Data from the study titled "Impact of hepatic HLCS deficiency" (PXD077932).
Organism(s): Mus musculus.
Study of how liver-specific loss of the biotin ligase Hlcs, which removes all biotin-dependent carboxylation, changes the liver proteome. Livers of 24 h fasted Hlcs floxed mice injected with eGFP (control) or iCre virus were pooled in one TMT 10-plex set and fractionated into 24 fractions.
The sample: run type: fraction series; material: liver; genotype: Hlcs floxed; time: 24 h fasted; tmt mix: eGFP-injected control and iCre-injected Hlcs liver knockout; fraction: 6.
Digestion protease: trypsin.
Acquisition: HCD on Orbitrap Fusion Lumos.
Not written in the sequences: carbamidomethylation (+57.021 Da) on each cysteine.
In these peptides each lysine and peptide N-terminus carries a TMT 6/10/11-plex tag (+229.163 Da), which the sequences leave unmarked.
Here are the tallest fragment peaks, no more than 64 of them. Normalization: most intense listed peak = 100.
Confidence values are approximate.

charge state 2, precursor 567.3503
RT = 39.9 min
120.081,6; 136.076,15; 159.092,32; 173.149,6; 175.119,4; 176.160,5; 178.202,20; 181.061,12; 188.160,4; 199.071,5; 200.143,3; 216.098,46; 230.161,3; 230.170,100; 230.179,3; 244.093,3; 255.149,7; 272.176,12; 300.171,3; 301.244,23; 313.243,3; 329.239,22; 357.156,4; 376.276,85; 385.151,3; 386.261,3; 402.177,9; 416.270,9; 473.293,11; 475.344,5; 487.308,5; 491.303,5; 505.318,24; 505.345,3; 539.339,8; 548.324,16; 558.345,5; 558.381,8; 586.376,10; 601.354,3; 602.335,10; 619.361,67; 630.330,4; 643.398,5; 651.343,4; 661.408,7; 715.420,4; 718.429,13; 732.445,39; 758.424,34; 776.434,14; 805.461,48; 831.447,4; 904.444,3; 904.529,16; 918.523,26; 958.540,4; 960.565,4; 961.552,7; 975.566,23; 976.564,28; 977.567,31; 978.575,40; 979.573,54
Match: VSGLGDK
Chance of being right: 99%
Chemical formula: C44[13C]8H90N10[15N]2O15
Mass error: +0.2 ppm
Intensity explained: 39%
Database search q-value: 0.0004
Protein: Filamin-A (Flna, Q8BTM8)
Location: 976-982
Taxon: Mus musculus
Residues the ladder does not order: none
Peaks accounted for: 230.17 tag ion, 376.28 y1, 805.46 y6, 758.42 b6, 301.24 a1, 329.24 b1, 548.32 y3, 718.43 y5, 473.29 b3, 586.38 b4, 416.27 b2, 558.38 a4, 661.41 y4, 558.35 prec-H2O++, 643.40 b5, 491.30 y2